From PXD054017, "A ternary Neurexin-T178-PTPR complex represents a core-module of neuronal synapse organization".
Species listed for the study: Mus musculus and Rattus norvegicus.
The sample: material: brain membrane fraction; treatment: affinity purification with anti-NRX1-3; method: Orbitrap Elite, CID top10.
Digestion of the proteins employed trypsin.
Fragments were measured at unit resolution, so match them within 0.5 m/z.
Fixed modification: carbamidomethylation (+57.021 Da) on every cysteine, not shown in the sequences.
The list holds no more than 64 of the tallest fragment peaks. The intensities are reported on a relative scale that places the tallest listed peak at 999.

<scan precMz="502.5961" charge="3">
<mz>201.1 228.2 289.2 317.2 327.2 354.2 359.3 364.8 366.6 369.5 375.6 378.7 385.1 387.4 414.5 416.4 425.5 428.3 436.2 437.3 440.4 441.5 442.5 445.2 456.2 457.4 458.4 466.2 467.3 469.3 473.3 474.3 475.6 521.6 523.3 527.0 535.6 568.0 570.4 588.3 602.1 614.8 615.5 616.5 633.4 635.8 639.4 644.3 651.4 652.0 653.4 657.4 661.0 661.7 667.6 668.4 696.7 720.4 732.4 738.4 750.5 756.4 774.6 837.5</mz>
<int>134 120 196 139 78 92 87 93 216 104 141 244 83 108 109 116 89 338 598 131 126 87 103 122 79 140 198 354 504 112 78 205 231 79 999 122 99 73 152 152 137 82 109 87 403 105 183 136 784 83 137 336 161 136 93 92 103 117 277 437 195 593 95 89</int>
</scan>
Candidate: VTQGTTS[Dehydrated]VVQSFNR
Certainty: weak, 45%
Lower-ranked matches: VTQGT[Dehydrated]TSVVQSFNR [very weak, 20%]; VTQGTT[Dehydrated]SVVQSFNR [very weak, 20%]
Peak assignments under the best match:
  289.2 y2
  436.2 y3
  523.3 y4
  651.4 y5
  750.5 y6
  425.5 y7^2
  653.4 y12^2
  201.1 b2
  588.3 b6
  756.4 b8
  378.7 b8^2
  428.3 b9^2
  732.4 y6-18
  469.3 b5-18
  639.4 b7-18
  738.4 b8-18
  657.4 b7 or b13-18^2
  437.3 y3+i